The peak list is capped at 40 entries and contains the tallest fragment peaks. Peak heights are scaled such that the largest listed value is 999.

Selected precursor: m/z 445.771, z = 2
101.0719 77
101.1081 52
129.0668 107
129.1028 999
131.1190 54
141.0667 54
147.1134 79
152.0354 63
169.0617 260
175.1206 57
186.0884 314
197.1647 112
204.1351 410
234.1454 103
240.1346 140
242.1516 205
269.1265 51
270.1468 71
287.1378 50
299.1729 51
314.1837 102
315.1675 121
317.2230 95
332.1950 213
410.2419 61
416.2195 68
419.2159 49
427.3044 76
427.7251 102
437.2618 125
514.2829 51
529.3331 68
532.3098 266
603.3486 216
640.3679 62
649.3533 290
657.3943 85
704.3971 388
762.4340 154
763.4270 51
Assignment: KISSLQKS - near certain
Modified residues: none
Formula: C38H71N11O13
Bond coverage: 4 of 7
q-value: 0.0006
Protein: Cell shape-determining protein MreB (mreB, A0A8S0W1K4)
Position in protein: 331-338
Taxon: Acididesulfobacillus acetoxydans
Measured neutral mass: 889.527 Da
Marked peaks:
  101.07 Q immonium
  101.11 a1
  234.15 y2
  529.33 b5
  640.37 b6-NH3
  649.35 y6
  657.39 b6
  762.43 y7

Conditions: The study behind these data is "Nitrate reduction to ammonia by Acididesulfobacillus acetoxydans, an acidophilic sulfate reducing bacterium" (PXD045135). Sample origin: Acididesulfobacillus acetoxydans. Conditions of this sample: strain: DSM 29876; material: cells; medium: anoxic basal medium with glycerol and yeast extract; time: mid-exponential phase; treatment: nitrate as electron acceptor (20 mM nitrate). Protein cleavage by trypsin. The instrument was Orbitrap Exploris 480, and the fragmentation method was HCD.